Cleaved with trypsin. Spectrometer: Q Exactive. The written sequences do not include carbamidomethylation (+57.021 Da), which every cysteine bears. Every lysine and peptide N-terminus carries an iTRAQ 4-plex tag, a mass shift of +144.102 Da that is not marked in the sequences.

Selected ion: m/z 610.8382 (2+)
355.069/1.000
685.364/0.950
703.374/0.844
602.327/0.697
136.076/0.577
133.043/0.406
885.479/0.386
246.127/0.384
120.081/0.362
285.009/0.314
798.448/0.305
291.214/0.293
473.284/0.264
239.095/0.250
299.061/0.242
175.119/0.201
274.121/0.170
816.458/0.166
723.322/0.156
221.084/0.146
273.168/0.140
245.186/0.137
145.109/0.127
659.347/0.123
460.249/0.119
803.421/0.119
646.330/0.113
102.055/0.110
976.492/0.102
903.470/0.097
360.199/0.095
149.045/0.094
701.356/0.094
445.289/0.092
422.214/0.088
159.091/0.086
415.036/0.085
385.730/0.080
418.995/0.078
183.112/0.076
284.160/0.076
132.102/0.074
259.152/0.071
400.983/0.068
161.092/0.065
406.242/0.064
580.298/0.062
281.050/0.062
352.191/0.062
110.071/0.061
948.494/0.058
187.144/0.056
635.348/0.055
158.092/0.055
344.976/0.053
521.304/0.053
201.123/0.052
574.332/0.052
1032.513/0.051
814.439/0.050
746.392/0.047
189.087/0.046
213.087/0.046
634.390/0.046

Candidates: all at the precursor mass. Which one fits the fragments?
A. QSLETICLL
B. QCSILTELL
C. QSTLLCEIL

Chosen: A (QSLETICLL). Series b and y, matched ions: 9 for A, 6 for B and 7 for C.

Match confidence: confident
Fragment annotation:
132.102 → y1 +L
245.186 → y2 +L
273.168 → b1 +Q
360.199 → b2 +S
473.284 → b3 +L
602.327 → b4 +E
703.374 → b5 +T
816.458 → b6 +I
976.492 → b7 +C
685.364 → b5-H2O
798.448 → b6-H2O
445.289 → a3
574.332 → a4
948.494 → a7
102.055 → E immonium
133.043 → C(cam) immonium
145.109 → cleaved tag